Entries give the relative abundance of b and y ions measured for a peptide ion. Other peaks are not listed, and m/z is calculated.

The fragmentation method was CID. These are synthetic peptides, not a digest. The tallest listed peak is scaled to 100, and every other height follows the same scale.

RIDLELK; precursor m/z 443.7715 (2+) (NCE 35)
147.113 8 y1
260.197 45 y2
385.219 21 b3
498.303 5 b4
502.324 16 y4
627.346 100 b5
730.435 1 y6
740.430 31 b6

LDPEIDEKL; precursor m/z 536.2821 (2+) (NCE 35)
229.118 9 b2
389.239 3 y3
422.227 100 y7++
455.214 3 b4
470.735 3 b8++
479.740 3 y8++
504.266 3 y4
568.298 3 b5
617.350 2 y5
683.325 2 b6
812.367 2 b7
843.446 28 y7
940.462 2 b8

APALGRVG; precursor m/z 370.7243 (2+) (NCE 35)
169.097 46 b2
175.108 15 y2
240.134 12 b3
286.679 10 y6++
331.209 2 y3
333.208 10 b7++
335.206 100 y7++
353.218 44 b4
388.230 56 y4
501.314 24 y5
572.352 56 y6

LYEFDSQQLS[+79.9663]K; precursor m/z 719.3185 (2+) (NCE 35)
277.155 71 b2
314.111 23 y2
385.676 4 y6++
406.197 40 b3
427.195 8 y3
443.189 7 y7++
516.724 6 y8++
553.266 26 b4
555.254 28 y4
581.245 23 y9++
662.776 55 y10++
668.293 59 b5
683.312 29 y5
755.325 11 b6
770.344 64 y6
883.383 14 b7
885.371 66 y7
1011.442 16 b8
1032.440 100 y8
1124.526 35 b9
1161.482 78 y9
1291.524 3 b10
1324.546 2 y10

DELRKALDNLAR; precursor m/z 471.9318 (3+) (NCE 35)
175.119 15 y1
245.077 23 b2
246.156 31 y2
357.201 31 b6++
359.240 38 y3
413.743 38 b7++
450.767 54 y8++
514.262 8 b4
528.817 15 y9++
584.820 15 b10++
585.359 100 y10++
588.310 85 y5
642.357 38 b5
701.394 31 y6
713.394 8 b6
772.431 8 y7

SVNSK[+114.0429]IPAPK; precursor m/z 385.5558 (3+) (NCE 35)
147.113 6 y1
187.108 6 b2
206.631 25 y4++
244.166 6 y2
263.173 2 y5++
301.151 3 b3
315.203 3 y3
315.664 2 b5++
372.206 87 b6++
412.255 100 y4
420.732 4 b7++
427.758 8 y7++
456.251 2 b8++
484.780 22 y8++
504.777 3 b9++
525.340 5 y5
630.321 5 b5
743.405 8 b6

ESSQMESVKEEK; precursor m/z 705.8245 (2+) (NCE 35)
217.082 3 b2
276.155 39 y2
304.114 3 b3
405.198 25 y3
432.173 6 b4
490.242 4 y8++
533.293 54 y4
554.271 15 y9++
563.213 13 b5
597.787 100 y10++
632.361 35 y5
641.303 78 y11++
692.256 8 b6
719.393 89 y6
779.288 5 b7
848.436 95 y7
878.356 11 b8
979.477 96 y8
1006.451 9 b9
1107.535 14 y9
1135.494 67 b10
1194.567 10 y10
1264.536 33 b11

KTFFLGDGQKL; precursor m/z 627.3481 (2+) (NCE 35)
230.150 9 b2
260.197 23 y2
280.656 1 y5++
377.218 7 b3
388.255 1 y3
433.724 2 b8++
445.277 71 y4
497.753 4 b9++
512.777 2 y9++
524.287 22 b4
560.304 9 y5
561.801 33 b10++
563.301 5 y10++
617.325 51 y6
637.371 49 b5
694.392 11 b6
730.409 41 y7
809.419 100 b7
866.441 11 b8
877.478 39 y8
994.499 96 b9
1024.546 63 y9
1122.594 7 b10
1125.594 95 y10

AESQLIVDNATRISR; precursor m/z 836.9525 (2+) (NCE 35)
262.151 3 y2
288.119 1 b3
375.235 4 y3
409.236 28 y7++
416.178 3 b4
466.749 4 y8++
529.262 13 b5
531.336 3 y4
572.825 5 y10++
629.367 5 y11++
632.384 3 y5
642.346 10 b6
649.839 1 b12++
693.397 3 y12++
703.421 3 y6
706.381 7 b13++
736.913 96 y13++
741.414 6 b7
817.464 100 y7
856.441 11 b8
932.491 5 y8
970.484 2 b9
1031.559 8 y9
1041.521 4 b10
1142.569 2 b11
1144.643 3 y10
1298.670 5 b12
1385.786 3 y12
1411.754 4 b13
1472.818 9 y13
1498.786 18 b14

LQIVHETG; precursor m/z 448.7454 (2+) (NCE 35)
177.087 2 y2
242.150 58 b2
306.130 2 y3
355.234 17 b3
360.706 3 b6++
392.203 4 y7++
411.229 37 b7++
443.188 4 y4
454.302 1 b4
542.257 24 y5
591.361 4 b5
655.341 100 y6
720.404 5 b6
783.400 4 y7

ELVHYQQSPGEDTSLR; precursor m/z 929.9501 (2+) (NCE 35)
375.235 2 y3
476.283 41 y4
479.261 13 b4
591.310 15 y5
642.325 23 b5
720.352 3 y6
742.836 4 b13++
759.353 61 y13++
770.383 18 b6
777.374 9 y7
808.887 33 y14++
874.427 100 y8
898.442 24 b7
961.458 73 y9
985.474 25 b8
1082.526 1 b9
1089.517 30 y10
1217.576 55 y11
1268.591 6 b11
1380.639 63 y12
1383.618 18 b12
1484.665 1 b13
1517.698 8 y13
1684.781 3 b15

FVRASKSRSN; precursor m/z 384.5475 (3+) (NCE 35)
133.061 5 y1
202.126 5 b3++
220.093 7 y2
232.117 2 y4++
237.645 3 b4++
247.144 12 b2
281.161 5 b5++
296.164 7 y5++
339.680 5 y6++
345.208 41 b6++
375.199 25 y7++
376.194 54 y3
403.245 19 b3
453.249 41 y8++
463.226 100 y4
466.775 7 b8++
474.282 25 b4
502.783 46 y9++
561.314 32 b5
591.321 5 y5
689.409 5 b6